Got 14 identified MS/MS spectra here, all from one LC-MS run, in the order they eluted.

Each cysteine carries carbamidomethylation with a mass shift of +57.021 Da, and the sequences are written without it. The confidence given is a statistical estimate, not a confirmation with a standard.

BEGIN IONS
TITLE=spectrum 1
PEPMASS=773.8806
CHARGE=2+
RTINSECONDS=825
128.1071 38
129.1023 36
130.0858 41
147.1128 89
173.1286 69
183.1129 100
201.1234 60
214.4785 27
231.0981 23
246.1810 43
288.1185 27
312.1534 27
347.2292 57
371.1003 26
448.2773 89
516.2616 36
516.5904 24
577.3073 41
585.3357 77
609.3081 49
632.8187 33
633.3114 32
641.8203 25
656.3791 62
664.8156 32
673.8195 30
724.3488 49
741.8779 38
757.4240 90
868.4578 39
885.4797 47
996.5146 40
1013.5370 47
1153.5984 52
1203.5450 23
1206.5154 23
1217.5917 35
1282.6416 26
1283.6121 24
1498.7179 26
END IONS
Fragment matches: 147.1128 = y_1+ +K; 246.1810 = y_2+ +V; 347.2292 = y_3+ +T; 448.2773 = y_4+ +T; 585.3357 = y_5+ +H; 656.3791 = y_6+ +A; 757.4240 = y_7+ +T; 885.4797 = y_8+ +Q; 1013.5370 = y_9+ +Q; 1217.5917 = y_11+ +GM(ox); 673.8195 = y_12++ +E; 724.3488 = y_13++ +T; 201.1234 = b_2+ +VT; 129.1023 = y_1-H2O+; 130.0858 = y_1-NH3+; 868.4578 = y_8-NH3+; 996.5146 = y_9-NH3+; 1153.5984 = y_11-CH4SO+; 1282.6416 = y_12-CH4SO+; 641.8203 = y_12-CH4SO++; 664.8156 = y_12-H2O++; 183.1129 = b_2-H2O+; 312.1534 = b_3-H2O+; 173.1286 = a_2+; 741.8779 = precursor-CH4SO++; 231.0981 = internal TE; 288.1185 = internal TEG
Best match: VTEGM(ox)QQTAHTTVK [confident]
Formula: C63H107N19O24S
Precursor neutral mass: 1545.747 Da

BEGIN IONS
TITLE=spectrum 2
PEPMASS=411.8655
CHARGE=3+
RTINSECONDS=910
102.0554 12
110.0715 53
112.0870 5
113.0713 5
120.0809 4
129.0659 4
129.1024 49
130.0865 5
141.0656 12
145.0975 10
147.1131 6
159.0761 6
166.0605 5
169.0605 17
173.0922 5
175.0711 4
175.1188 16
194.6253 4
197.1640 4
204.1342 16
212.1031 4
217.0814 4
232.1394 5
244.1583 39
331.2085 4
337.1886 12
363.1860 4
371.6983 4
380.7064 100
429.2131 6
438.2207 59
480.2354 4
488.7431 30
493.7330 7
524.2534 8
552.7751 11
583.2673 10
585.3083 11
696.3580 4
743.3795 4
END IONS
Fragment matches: 175.1188 = y_1+ +R; 232.1394 = y_2+ +G; 331.2085 = y_3+ +V; 244.1583 = y_4++ +R; 337.1886 = y_6++ +AD; 380.7064 = y_7++ +S; 438.2207 = y_8++ +D; 488.7431 = y_9++ +T; 552.7751 = y_11++ +GA; 585.3083 = y_5-NH3+; 743.3795 = y_7-NH3+; 371.6983 = y_7-H2O++; 429.2131 = y_8-H2O++; 480.2354 = y_9-NH3++; 169.0605 = b_2-H2O+; 102.0554 = a_1+; 159.0761 = a_2+; 129.0659 = internal GA; 145.0975 = internal AT-CO; 173.0922 = internal AT; 217.0814 = internal TD; 112.0870 = immonium R-NH3
Best match: EGATDSADRVGR [confident]
Formula: C47H80N18O21
Precursor neutral mass: 1232.575 Da

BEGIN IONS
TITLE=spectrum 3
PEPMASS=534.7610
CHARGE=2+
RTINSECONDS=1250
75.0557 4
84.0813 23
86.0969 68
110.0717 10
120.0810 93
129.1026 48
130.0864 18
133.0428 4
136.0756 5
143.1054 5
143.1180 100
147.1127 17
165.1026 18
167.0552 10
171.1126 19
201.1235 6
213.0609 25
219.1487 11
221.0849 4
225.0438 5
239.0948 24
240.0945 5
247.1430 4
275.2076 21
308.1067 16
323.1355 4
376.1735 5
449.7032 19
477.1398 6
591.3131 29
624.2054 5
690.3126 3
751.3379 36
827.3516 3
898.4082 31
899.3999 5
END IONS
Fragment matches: 147.1127 = y_1+ +K; 275.2076 = y_2+ +K; 591.3131 = y_5+ +SND; 751.3379 = y_6+ +C; 376.1735 = y_6++; 898.4082 = y_7+ +F; 449.7032 = y_7++; 171.1126 = b_2+ +GI; 129.1026 = y_1-H2O+; 130.0864 = y_1-NH3+; 143.1180 = a_2+; 308.1067 = internal FC; 477.1398 = internal CSND; 84.0813 = immonium K-NH3; 86.0969 = immonium L/I; 120.0810 = immonium F; 133.0428 = immonium C(cam)
Best match: GIFCSNDKK [confident]
Formula: C45H73N13O15S
Precursor neutral mass: 1067.507 Da

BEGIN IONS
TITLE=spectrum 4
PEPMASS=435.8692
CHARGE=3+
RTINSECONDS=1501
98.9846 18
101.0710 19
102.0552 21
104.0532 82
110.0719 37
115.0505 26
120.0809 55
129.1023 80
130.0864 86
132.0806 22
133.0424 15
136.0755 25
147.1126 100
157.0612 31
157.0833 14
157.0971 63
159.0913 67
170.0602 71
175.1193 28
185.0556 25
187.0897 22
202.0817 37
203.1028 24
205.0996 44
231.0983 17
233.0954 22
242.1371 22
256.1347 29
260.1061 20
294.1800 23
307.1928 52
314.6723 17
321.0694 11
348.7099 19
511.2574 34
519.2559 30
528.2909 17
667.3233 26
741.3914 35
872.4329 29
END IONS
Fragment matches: 147.1126 = y_1+ +K; 741.3914 = y_6+; 872.4329 = y_7+ +M; 202.0817 = b_2+ +SN; 129.1023 = y_1-H2O+; 130.0864 = y_1-NH3+; 185.0556 = b_2-NH3+; 102.0552 = immonium E; 104.0532 = immonium M; 110.0719 = immonium H
Best match: SNTMMTENHLK [fairly confident]
Formula: C52H88N16O19S2
Precursor neutral mass: 1304.586 Da

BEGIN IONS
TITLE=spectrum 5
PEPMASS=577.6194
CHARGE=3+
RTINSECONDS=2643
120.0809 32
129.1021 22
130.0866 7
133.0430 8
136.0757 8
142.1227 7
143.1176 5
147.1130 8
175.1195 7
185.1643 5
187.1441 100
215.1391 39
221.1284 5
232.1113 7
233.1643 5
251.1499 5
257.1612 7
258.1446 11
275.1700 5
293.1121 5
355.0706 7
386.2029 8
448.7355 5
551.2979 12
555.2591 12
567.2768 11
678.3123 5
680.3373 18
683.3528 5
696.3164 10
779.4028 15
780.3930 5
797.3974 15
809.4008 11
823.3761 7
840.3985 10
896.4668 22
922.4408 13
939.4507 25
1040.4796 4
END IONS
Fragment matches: 147.1130 = y_1+ +K; 275.1700 = y_2+ +Q; 567.2768 = y_4+ +YE; 696.3164 = y_5+ +E; 809.4008 = y_6+ +L; 922.4408 = b_8+; 129.1021 = y_1-H2O+; 130.0866 = y_1-NH3+; 257.1612 = y_2-H2O+; 258.1446 = y_2-NH3+; 386.2029 = y_3-H2O+; 678.3123 = y_5-H2O+; 939.4507 = y_7-NH3+; 1040.4796 = y_8-NH3+; 120.0809 = immonium F; 136.0757 = immonium Y
Best match: M(ox)KVNGQTFLEYEQK [fairly confident]
Formula: C76H119N19O25S
Precursor neutral mass: 1729.836 Da

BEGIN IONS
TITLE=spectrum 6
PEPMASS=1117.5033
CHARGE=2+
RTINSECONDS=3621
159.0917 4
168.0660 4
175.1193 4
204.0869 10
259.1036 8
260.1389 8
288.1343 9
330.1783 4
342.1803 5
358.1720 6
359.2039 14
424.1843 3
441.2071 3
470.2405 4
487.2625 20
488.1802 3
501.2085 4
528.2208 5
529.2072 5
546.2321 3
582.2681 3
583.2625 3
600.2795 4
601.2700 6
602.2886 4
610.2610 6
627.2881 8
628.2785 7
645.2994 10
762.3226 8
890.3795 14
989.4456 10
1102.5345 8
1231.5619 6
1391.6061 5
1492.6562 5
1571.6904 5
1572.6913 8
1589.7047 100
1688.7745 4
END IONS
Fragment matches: 175.1193 = y_1+ +R; 359.2039 = y_3+ +PS; 487.2625 = y_4+ +Q; 602.2886 = y_5+ +D; 762.3226 = y_6+ +C; 890.3795 = y_7+ +Q; 989.4456 = y_8+ +V; 1102.5345 = y_9+ +L; 1391.6061 = y_11+ +CE; 1492.6562 = y_12+ +T; 1589.7047 = y_13+ +P; 1688.7745 = y_14+ +V; 288.1343 = b_2+ +TW; 546.2321 = b_5+ +SGN; 645.2994 = b_6+ +V; 342.1803 = y_3-NH3+; 470.2405 = y_4-NH3+; 1571.6904 = y_13-H2O+; 1572.6913 = y_13-NH3+; 528.2208 = b_5-H2O+; 529.2072 = b_5-NH3+; 627.2881 = b_6-H2O+; 628.2785 = b_6-NH3+; 260.1389 = a_2+; 259.1036 = internal SGN; 358.1720 = internal SGNV; 488.1802 = internal PTCE; 601.2700 = internal PTCEL; 159.0917 = immonium W
Best match: TWSGNVPTCELVQCDQPSR [confident]
Formula: C92H144N28O33S2
Precursor neutral mass: 2232.992 Da

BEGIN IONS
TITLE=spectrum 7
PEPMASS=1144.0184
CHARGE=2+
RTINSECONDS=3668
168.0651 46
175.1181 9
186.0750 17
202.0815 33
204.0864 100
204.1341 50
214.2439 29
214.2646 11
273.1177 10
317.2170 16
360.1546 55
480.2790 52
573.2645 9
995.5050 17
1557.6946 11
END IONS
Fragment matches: 204.1341 = y_2+ +GK; 317.2170 = y_3+ +I; 480.2790 = y_4+ +Y; 995.5050 = y_10+; 202.0815 = b_2+ +NS; 273.1177 = b_3+ +A; 360.1546 = internal PFD; 573.2645 = internal PFDVN
Best match: NSAPFDVNM(ox)NDASGTGNVYIGK [fairly confident]
Formula: C96H147N27O36S
Precursor neutral mass: 2286.022 Da

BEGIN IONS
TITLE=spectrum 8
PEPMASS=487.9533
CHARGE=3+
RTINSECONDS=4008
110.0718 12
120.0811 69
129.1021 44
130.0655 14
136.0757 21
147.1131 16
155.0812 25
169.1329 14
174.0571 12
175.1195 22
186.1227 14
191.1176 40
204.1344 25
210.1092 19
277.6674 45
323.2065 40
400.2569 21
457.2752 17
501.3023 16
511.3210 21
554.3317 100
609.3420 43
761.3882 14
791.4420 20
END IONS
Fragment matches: 147.1131 = y_1+ +K; 204.1344 = y_2+ +G; 400.2569 = y_4+ +PV; 457.2752 = y_5+ +G; 554.3317 = y_6+ +P; 277.6674 = y_6++; 186.1227 = b_2+ +KG; 609.3420 = b_5+ +IFY; 129.1021 = y_1-H2O+; 791.4420 = b_7-H2O+; 155.0812 = internal PG; 120.0811 = immonium F; 136.0757 = immonium Y
Best match: KGIFYISVPGPVGK [confident]
Formula: C71H112N16O17
Precursor neutral mass: 1460.838 Da

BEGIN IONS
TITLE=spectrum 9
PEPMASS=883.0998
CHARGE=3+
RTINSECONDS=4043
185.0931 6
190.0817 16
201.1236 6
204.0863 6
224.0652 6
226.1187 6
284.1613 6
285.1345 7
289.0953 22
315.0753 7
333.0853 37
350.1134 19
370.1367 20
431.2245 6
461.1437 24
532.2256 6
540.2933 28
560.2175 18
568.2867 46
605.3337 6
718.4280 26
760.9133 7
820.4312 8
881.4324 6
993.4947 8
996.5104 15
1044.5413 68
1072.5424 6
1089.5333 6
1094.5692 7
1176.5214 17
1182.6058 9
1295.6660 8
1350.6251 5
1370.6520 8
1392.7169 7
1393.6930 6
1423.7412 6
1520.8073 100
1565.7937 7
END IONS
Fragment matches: 605.3337 = y_5+; 718.4280 = y_6+ +I; 996.5104 = y_8+ +YD; 1182.6058 = y_10+ +SV; 1423.7412 = y_12+ +QL; 1520.8073 = y_13+ +P; 760.9133 = y_13++; 1044.5413 = y_18++; 333.0853 = b_3+ +DGC; 461.1437 = b_4+ +Q; 560.2175 = b_5+ +V; 820.4312 = y_14-H2O++; 315.0753 = b_3-H2O+; 185.0931 = internal PS; 201.1236 = internal LS; 226.1187 = internal PQ; 284.1613 = internal VPS; 285.1345 = internal FH; 289.0953 = internal CQ; 431.2245 = internal PSVF; 568.2867 = internal PSVFH
Best match: DGCQVPSVFHPQLSVYDISSQRK [fairly confident]
Formula: C115H179N33O37S
Precursor neutral mass: 2646.278 Da

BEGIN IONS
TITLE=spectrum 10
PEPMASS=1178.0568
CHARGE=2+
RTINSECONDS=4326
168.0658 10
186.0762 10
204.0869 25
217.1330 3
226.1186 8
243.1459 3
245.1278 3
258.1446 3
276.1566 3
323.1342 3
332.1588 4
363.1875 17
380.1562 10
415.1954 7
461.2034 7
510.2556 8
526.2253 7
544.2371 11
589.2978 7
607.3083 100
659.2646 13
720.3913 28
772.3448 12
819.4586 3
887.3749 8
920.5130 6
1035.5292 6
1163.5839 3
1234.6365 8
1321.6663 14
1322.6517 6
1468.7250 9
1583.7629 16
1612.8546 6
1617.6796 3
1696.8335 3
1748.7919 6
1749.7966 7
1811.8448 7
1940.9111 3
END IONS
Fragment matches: 276.1566 = y_2+ +EK; 363.1875 = y_3+ +S; 510.2556 = y_4+ +F; 607.3083 = y_5+ +P; 720.3913 = y_6+ +L; 819.4586 = y_7+ +V; 920.5130 = y_8+ +T; 1035.5292 = y_9+ +D; 1163.5839 = y_10+ +Q; 1234.6365 = y_11+ +A; 1321.6663 = y_12+ +S; 1468.7250 = y_13+ +F; 1583.7629 = y_14+ +D; 1696.8335 = y_15+ +I; 1811.8448 = y_16+ +D; 1940.9111 = y_17+ +E; 415.1954 = b_4+; 544.2371 = b_5+ +E; 659.2646 = b_6+ +D; 772.3448 = b_7+ +I; 887.3749 = b_8+ +D; 1748.7919 = b_16+; 258.1446 = y_2-H2O+; 589.2978 = y_5-H2O+; 526.2253 = b_5-H2O+; 1617.6796 = b_15-H2O+; 217.1330 = internal PF-CO; 243.1459 = internal NK; 245.1278 = internal PF; 332.1588 = internal PFS; 461.2034 = internal PFSE; 1749.7966 = b_16+ M+1
Best match: GDNKEDIDFSAQDTVLPFSEK [confident]
Formula: C102H155N25O39
Precursor neutral mass: 2354.099 Da

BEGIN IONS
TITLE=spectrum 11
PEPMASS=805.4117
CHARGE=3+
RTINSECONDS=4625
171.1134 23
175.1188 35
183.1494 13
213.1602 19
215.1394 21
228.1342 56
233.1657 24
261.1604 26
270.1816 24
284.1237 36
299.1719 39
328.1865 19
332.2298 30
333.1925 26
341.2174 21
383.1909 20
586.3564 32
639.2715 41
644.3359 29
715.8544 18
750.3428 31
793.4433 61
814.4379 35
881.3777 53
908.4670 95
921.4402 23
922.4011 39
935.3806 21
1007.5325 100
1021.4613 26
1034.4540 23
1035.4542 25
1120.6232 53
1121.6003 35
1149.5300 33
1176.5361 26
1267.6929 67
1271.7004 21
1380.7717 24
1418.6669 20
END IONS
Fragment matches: 332.2298 = y_3+ +GKK; 793.4433 = y_8+; 908.4670 = y_9+ +D; 1007.5325 = y_10+ +V; 1120.6232 = y_11+ +L; 1267.6929 = y_12+ +F; 1380.7717 = y_13+ +I; 935.3806 = b_8+; 1034.4540 = b_9+ +V; 328.1865 = internal IDV; 1035.4542 = b_9+ M+1
Best match: STM(ox)NQEIDVIFLVDSSTSVGKK [fairly confident]
Formula: C103H172N26O38S
Precursor neutral mass: 2413.213 Da

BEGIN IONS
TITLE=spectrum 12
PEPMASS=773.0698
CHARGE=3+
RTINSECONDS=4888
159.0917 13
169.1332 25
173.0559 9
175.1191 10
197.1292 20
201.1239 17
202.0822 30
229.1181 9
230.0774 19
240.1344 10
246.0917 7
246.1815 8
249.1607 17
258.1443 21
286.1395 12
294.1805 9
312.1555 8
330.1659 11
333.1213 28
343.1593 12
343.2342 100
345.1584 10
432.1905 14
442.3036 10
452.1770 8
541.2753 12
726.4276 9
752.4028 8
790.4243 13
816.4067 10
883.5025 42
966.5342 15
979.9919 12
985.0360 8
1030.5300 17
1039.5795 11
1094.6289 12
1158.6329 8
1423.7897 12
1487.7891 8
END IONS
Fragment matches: 246.1815 = y_2+ +VK; 343.2342 = y_3+ +P; 442.3036 = y_4+ +V; 883.5025 = y_8+; 1030.5300 = y_9+ +M(ox); 1158.6329 = y_10+ +K; 1487.7891 = y_13+ +SEI; 173.0559 = b_2+ +DG; 286.1395 = b_3+ +I; 966.5342 = y_9-CH4SO+; 1094.6289 = y_10-CH4SO+; 1423.7897 = y_13-CH4SO+; 258.1443 = a_3+; 312.1555 = internal ISE-H2O; 330.1659 = internal ISE; 333.1213 = internal SNM; 345.1584 = internal NMV; 432.1905 = internal SNMV; 541.2753 = internal PTGWV; 159.0917 = immonium W
Best match: DGISNMVISEIKM(ox)PTGWVPVK [fairly confident]
Formula: C103H169N25O31S2
Precursor neutral mass: 2316.188 Da

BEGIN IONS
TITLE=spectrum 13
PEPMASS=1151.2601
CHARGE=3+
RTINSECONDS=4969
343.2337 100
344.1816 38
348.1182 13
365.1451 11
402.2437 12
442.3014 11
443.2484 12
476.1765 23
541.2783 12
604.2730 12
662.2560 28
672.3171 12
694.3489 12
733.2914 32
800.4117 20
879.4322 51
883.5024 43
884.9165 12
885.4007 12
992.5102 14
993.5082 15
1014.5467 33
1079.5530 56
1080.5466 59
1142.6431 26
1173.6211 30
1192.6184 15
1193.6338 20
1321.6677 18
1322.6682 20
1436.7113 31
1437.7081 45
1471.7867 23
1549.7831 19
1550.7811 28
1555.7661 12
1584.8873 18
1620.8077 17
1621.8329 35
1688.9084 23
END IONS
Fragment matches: 343.2337 = y_3+ +PVK; 442.3014 = y_4+ +V; 883.5024 = y_8+; 1014.5467 = y_9+ +M; 1142.6431 = y_10+ +K; 1471.7867 = y_13+ +SEI; 1584.8873 = y_14+ +I; 344.1816 = b_3+ +TLE; 443.2484 = b_4+ +V; 1436.7113 = b_13+; 884.9165 = b_16++ +SNM; 541.2783 = internal PTGWV; 1437.7081 = b_13+ M+1
Best match: TLEVCASYLKDGVSNMVISEIKMPTGWVPVK [fairly confident]
Formula: C154H251N37O46S3
Precursor neutral mass: 3450.758 Da

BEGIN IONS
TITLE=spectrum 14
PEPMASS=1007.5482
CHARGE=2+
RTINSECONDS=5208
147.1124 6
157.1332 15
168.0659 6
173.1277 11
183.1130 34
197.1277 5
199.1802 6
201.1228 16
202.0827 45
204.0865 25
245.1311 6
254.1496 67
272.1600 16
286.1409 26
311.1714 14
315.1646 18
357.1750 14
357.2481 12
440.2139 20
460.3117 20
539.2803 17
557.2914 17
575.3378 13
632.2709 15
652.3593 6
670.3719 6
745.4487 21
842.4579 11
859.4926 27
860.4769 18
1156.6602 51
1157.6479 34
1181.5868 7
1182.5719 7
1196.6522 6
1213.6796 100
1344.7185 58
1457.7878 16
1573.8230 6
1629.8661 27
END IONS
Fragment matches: 147.1124 = y_1+ +K; 460.3117 = y_4+ +SLI; 575.3378 = y_5+ +D; 745.4487 = y_7+ +GL; 859.4926 = y_8+ +N; 1156.6602 = y_11+ +PSI; 1213.6796 = y_12+ +G; 1344.7185 = y_13+ +M; 1457.7878 = y_14+ +L; 1629.8661 = y_16+ +GD; 201.1228 = b_2+ +VT; 272.1600 = b_3+ +A; 557.2914 = b_6+ +IGD; 670.3719 = b_7+ +L; 842.4579 = y_8-NH3+; 1196.6522 = y_12-NH3+; 183.1130 = b_2-H2O+; 254.1496 = b_3-H2O+; 539.2803 = b_6-H2O+; 652.3593 = b_7-H2O+; 173.1277 = a_2+; 245.1311 = internal LM; 286.1409 = internal IGD; 315.1646 = internal SIN; 357.1750 = internal AIGD
Best match: VTAIGDLMGPSINGLDSLIK [confident]
Formula: C88H152N22O29S
Precursor neutral mass: 2013.082 Da

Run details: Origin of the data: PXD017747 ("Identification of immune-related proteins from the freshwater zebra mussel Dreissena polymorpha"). Species of origin: Dreissena polymorpha. Enzyme: trypsin. Instrument: Q Exactive HF.